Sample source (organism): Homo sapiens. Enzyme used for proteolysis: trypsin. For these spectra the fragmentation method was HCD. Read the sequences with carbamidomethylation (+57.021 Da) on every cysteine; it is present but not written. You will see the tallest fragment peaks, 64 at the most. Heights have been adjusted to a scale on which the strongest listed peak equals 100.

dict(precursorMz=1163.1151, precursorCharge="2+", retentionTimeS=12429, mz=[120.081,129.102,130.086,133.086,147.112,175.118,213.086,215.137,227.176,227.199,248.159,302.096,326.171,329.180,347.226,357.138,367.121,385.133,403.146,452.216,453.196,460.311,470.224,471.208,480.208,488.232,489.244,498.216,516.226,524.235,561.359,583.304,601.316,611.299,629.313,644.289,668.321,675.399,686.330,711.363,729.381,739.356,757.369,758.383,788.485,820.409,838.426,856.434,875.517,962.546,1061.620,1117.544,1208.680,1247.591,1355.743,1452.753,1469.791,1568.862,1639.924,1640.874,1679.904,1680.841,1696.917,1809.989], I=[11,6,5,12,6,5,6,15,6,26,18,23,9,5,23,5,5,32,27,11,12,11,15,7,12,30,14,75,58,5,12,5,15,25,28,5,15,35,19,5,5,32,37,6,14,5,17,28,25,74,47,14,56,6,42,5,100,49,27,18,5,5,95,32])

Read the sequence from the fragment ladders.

The neutral mass is 2324.216 Da for the 2+ precursor at m/z 1163.1151.

Reading from the C-terminal end, the y series starts at water plus a proton (19.018):
y1 147.112: +128.094 = K
y2 248.159: +101.047 = T
y3 347.226: +99.067 = V
y4 460.311: +113.085 = L/I
y5 561.359: +101.048 = T
y6 675.399: +114.040 = N
y7 788.485: +113.086 = L/I
y8 875.517: +87.032 = S
y9 962.546: +87.029 = S
y10 1061.620: +99.074 = V
y11 1208.680: +147.060 = F
y12 1355.743: +147.063 = F
y13 1469.791: +114.048 = N
y14 1568.862: +99.071 = V
y ion 1696.917: +128.055 = a mass that would fit Q, or A + G
y ion 1809.989: +113.072 = L/I
Intact peptide (MH+) less the final y ion: 515.23 = residues not identified by this step

b ladder (N-terminus first), start = proton (1.007):
b ion 302.096: +301.089 = a mass that would fit D + W
b ion 403.146: +101.050 = T
b ion 516.226: +113.080 = L/I
b ion 629.313: +113.087 = L/I
b ion 686.330: +57.017 = G
b ion 757.369: +71.039 = A
b ion 856.434: +99.065 = V
b ion 1117.544: +261.110 = a mass that would fit F + N

Sequence with mass gaps: [301.089]TLLGAVNFFVSSLNTLVTK. I and L are not distinguished.

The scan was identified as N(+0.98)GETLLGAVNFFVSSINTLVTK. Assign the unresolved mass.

N(+0.98)GE weighs 301.091, for the gap of 301.089.
The whole peptide comes to 2324.226 Da, against 2324.216 measured.

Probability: 99%
Assignments:
- 147.112: y1
- 248.159: y2
- 347.226: y3
- 460.311: y4
- 561.359: y5
- 675.399: y6
- 788.485: y7
- 875.517: y8
- 962.546: y9
- 1061.620: y10
- 1208.680: y11
- 1355.743: y12
- 1469.791: y13
- 1568.862: y14
- 1696.917: y16
- 1809.989: y17
- 302.096: b3
- 403.146: b4
- 516.226: b5
- 629.313: b6
- 686.330: b7
- 757.369: b8
- 856.434: b9
- 1117.544: b11
- 129.102: y1-H2O
- 130.086: y1-NH3
- 1452.753: y13-NH3
- 1679.904: y16-NH3
- 385.133: b4-H2O
- 498.216: b5-H2O
- 611.299: b6-H2O
- 668.321: b7-H2O
- 739.356: b8-H2O
- 838.426: b9-H2O
- 1247.591: b12-NH3
- 488.232: a5
- 601.316: a6
- 215.137: int(TL)
- 227.176: int(LL)
- 329.180: int(INT)
- 120.081: imm(F)